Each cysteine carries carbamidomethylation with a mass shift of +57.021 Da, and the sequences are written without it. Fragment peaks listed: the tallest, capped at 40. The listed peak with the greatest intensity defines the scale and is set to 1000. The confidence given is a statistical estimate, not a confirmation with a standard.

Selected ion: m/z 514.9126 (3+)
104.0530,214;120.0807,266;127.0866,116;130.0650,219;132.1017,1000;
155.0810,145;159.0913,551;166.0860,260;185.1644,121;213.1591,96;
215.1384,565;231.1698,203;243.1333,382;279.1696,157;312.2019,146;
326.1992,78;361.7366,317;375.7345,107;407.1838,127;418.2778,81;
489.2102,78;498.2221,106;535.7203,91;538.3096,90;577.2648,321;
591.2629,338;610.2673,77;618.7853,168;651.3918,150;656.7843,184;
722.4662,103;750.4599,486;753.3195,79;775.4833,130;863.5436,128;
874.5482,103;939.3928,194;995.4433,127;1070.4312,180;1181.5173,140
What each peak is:
mz,ion
132.1017,y1 +L
231.1698,y2 +V
243.1333,b2 +LE
995.4433,b9
498.2221,b9 2+
1181.5173,b10 +W
591.2629,b10 2+
656.7843,b11 2+ +M
213.1591,y2-H2O
215.1384,a2
104.0530,Imm-M
159.0913,Imm-W
Shortlist:
1) LEN(+0.98)GKHDEAWMVL - 80%
Measured neutral mass: 1541.716 Da

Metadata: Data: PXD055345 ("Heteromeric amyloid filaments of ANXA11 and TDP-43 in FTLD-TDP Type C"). The analysed material came from Homo sapiens. Experimental condition: material: prefrontal cortex, sarkosyl-insoluble filament extract; clinical group: FTLD-TDP type C; extract: sarkosyl-insoluble, chymotrypsin digest; fraction: 2. Digestion of the proteins employed chymotrypsin. Instrument: Q Exactive Plus (fragmentation by HCD).